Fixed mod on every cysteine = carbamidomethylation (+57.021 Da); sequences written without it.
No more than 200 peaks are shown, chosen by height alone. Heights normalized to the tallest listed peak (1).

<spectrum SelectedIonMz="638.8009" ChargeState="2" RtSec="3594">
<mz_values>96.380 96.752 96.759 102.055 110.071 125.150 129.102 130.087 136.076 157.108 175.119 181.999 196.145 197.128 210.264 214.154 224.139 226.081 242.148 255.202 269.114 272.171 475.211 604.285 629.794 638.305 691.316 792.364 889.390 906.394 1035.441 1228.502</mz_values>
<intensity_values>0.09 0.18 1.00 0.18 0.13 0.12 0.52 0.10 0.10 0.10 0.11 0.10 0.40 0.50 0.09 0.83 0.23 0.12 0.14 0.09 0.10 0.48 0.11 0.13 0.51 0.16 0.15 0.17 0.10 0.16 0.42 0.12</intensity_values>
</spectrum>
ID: QLENTSSNMPR
Probability correct: 0.99
Modified residues: none
Monoisotopic mass: 1275.5877 Da
Source protein: Coiled-coil domain-containing protein 12 (TRIADDRAFT_53602, B3RPN4)
Protein positions: 42-52
Precursor neutral mass: 1275.587 Da
Marked peaks: 102.055 (imm. E), 157.108 (y1-H2O), 175.119 (y1), 214.154 (a2), 224.139 (b2-H2O), 242.148 (b2), 272.171 (y2), 604.285 (y5), 629.794 (p-H2O(2+)), 691.316 (y6), 792.364 (y7), 889.390 (y8-NH3), 906.394 (y8), 1035.441 (y9)

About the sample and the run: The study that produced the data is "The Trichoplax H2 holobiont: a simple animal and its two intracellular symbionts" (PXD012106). In terms of species, the sample is from Trichoplax sp. H2. Enzymatic digestion was performed using trypsin. For these measurements the instrument was Q Exactive and fragmentation was done by HCD.